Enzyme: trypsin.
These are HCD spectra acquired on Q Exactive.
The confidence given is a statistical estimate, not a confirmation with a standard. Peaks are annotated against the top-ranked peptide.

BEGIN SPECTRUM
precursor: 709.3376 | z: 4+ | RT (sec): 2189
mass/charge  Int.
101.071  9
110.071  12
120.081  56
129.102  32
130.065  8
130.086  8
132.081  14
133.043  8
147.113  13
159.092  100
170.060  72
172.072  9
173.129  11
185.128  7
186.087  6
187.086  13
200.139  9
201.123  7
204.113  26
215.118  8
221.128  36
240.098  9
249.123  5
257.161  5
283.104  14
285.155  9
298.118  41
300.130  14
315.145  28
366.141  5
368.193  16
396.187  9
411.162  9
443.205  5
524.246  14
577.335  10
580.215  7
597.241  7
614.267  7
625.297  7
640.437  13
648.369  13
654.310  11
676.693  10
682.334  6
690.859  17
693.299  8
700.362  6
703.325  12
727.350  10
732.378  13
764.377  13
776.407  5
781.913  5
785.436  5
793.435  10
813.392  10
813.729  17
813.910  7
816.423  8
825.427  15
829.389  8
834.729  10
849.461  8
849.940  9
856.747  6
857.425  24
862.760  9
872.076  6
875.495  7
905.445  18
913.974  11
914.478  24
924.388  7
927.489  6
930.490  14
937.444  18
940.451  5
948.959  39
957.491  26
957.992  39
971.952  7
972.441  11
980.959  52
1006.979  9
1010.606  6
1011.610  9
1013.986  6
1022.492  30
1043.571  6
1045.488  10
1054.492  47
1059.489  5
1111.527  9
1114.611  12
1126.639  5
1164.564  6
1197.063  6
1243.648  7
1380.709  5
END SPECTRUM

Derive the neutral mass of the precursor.
2833.321 Da; that is (m/z − 1.00728) times 4.

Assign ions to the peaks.
* 147.113 = y1 +K
* 793.435 = y6
* 930.490 = y7 +H
* 1043.571 = y8 +L
* 1114.611 = y9 +A
* 1243.648 = y10 +E
* 1380.709 = y11 +H
* 690.859 = y11++
* 764.377 = y12++ +M(+15.99)
* 813.910 = y13++ +V
* 857.425 = y14++ +S
* 937.444 = y15++ +C(+57.02)
* 625.297 = y15+++
* 980.959 = y16++ +S
* 654.310 = y16+++
* 1054.492 = y17++ +F
* 703.325 = y17+++
* 315.145 = b2 +WQ
* 443.205 = b3 +Q
* 614.267 = b5 +GN
* 727.350 = b6 +I
* 129.102 = y1-H2O
* 130.086 = y1-NH3
* 257.161 = y2-H2O
* 776.407 = y6-NH3
* 732.378 = y12-CH4SO++
* 781.913 = y13-CH4SO++
* 825.427 = y14-CH4SO++
* 905.445 = y15-CH4SO++
* 948.959 = y16-CH4SO++
* 971.952 = y16-H2O++
* 972.441 = y16-NH3++
* 1022.492 = y17-CH4SO++
* 1045.488 = y17-H2O++
* 298.118 = b2-NH3
* 597.241 = b5-NH3
* 172.072 = internal GN
* 185.128 = internal AL
* 186.087 = internal QG
* 221.128 = internal FT-CO
* 249.123 = internal FT
* 285.155 = internal GNI
* 300.130 = internal QGN
* 101.071 = immonium Q
* 110.071 = immonium H
* 120.081 = immonium F
* 133.043 = immonium C(cam)
* 159.092 = immonium W

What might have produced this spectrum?
WQQGNIFSC(+57.02)SVM(+15.99)HEALHNRFTQK
Est. probability: 0.99
Other possibilities: none found

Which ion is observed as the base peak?
m/z 159.092 is assigned as immonium W, that is, the immonium ion of tryptophan.

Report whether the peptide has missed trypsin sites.
Uncut after R19; total 1.